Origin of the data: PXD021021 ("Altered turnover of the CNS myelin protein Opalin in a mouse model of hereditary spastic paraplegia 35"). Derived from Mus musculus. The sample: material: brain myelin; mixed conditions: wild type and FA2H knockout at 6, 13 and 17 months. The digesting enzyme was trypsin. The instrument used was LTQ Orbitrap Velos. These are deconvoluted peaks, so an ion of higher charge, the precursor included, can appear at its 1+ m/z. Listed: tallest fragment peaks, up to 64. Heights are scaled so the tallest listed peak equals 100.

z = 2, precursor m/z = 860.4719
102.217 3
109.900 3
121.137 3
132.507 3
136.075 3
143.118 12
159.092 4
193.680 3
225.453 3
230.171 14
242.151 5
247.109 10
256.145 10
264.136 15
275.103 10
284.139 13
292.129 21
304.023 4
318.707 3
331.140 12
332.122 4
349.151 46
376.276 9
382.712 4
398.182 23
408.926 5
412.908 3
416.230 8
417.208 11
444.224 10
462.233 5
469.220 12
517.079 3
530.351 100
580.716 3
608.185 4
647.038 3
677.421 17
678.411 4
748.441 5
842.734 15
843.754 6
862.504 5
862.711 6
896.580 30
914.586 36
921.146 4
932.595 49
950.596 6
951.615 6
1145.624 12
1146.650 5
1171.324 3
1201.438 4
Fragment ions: 376.276: y1 +K(tmt), 530.351: y3 +PG, 677.421: y4 +F, 748.441: y5 +A, 862.504: y6 +N, 1145.624: y8 +PW, 292.129: b2 +QY, 349.151: b3 +G, 462.233: b4 +I, 275.103: b2-NH3, 331.140: b3-H2O, 332.122: b3-NH3, 444.224: b4-H2O, 264.136: a2, 256.145: internal PW-CO, 284.139: internal PW, 398.182: internal PWN, 469.220: internal PWNA, 136.075: imm Y, 159.092: imm W, 230.171: cleaved tag
Putative IDs:
- QYGIIPWNAFPGK(tmt) (prob. 0.99)
Modified residues: a TMT 6/10/11-plex tag on K13; Formula: C81[13C]4H123N18[15N]O19; Intensity explained: 57%; Protein: Neuronal membrane glycoprotein M6-b (Gpm6b, P35803); Residues: 231-243; Taxon: Mus musculus; Observed mass: 1718.929 Da